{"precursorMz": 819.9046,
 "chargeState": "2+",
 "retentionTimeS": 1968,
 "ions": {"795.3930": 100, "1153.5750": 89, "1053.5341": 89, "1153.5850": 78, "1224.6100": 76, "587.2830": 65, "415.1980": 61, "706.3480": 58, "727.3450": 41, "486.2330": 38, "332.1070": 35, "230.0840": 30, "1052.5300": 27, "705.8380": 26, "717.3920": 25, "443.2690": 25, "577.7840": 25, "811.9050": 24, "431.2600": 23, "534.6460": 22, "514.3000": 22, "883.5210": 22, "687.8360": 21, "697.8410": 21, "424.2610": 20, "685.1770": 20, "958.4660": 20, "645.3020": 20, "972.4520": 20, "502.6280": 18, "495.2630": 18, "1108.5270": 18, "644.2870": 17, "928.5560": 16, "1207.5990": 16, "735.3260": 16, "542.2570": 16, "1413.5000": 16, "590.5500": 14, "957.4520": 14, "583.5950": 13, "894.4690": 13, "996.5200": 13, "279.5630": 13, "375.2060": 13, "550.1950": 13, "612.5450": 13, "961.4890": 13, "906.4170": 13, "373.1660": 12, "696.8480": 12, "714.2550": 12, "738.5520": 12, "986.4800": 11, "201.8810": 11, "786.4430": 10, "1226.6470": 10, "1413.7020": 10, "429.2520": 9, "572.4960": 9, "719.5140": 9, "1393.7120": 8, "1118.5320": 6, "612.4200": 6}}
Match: DLWATGTVNEEYLK (0.99)
PTMs: none | Molecular formula: C74H111N17O25 | Calculated mass: 1637.7937 Da | Mass error: +0.6 ppm | Explained intensity: 37% | Bond coverage: 7 of 13 | Precursor neutral mass: 1637.795 Da | Residues the ladder does not order: D1-L2, G6-T7, E10-K14
Assigned peaks:
795.39,y6
894.47,y7
1052.53,y9
1153.58,y10
1224.61,y11
705.84,y12++
415.20,b3
486.23,b4
587.28,b5
958.47,b9
1207.60,y11-NH3
696.85,y12-H2O++
727.35,b7-H2O

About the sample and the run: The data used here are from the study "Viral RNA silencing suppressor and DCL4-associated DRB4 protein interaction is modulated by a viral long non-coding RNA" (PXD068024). Origin (species): Nicotiana benthamiana. Conditions of this sample: material: leaf; treatment: TurboID-EYFP-p14 (bait); extract: streptavidin enrichment of biotinylated proteins; dose: 200 µM biotin; time: 40 h post-infiltration plus 6 h biotin; method: timsTOF Pro 2, DDA. The digesting enzyme was trypsin.